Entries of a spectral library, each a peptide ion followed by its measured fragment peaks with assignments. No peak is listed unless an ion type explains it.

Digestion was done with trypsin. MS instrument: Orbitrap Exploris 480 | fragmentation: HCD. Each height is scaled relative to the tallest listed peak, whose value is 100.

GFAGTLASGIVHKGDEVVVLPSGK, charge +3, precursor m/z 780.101
120.080 [81] immonium F
129.101 [64] y1-18
147.111 [19] y1
177.101 [100] a2
185.128 [15] int(LA)
204.132 [22] y2
205.095 [94] b2
215.136 [15] int(TL)
276.130 [21] b3
388.215 [91] y4
501.295 [38] y5
529.271 [21] b6-18
732.411 [15] y14^2
860.975 [33] y17^2
861.471 [49] y17^2 M+1
896.490 [64] y18^2
953.040 [31] y19^2
953.536 [56] y19^2 M+1
1032.072 [83] y21^2
1067.588 [42] y22^2
1099.588 [34] y11
1227.681 [23] y12
Assignment confidence: 0.90

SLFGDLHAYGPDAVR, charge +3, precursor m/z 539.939
120.080 [21] immonium F
136.075 [2] immonium Y
158.091 [1] y1-17
173.127 [100] a2
175.118 [5] y1
181.108 [1] int(HA-28)
201.122 [19] b2
205.095 [1] int(FG)
209.102 [3] int(HA)
251.149 [4] int(LH)
279.155 [2] y5^2
320.122 [10] int(FGD)
322.186 [2] int(LHA)
345.223 [9] y3
405.210 [2] b4
423.196 [3] int(GDLH)
473.227 [1] y13^3
493.243 [17] y9^2
549.784 [7] y10^2
557.302 [4] y5
597.297 [1] y6-17
607.295 [2] y11^2
614.321 [18] y6
635.810 [15] y12^2
700.338 [3] y13-18^2
709.342 [36] y13^2
765.891 [1] y14^2
777.383 [28] y7
848.419 [35] y8
985.480 [9] y9
Assignment confidence: 0.99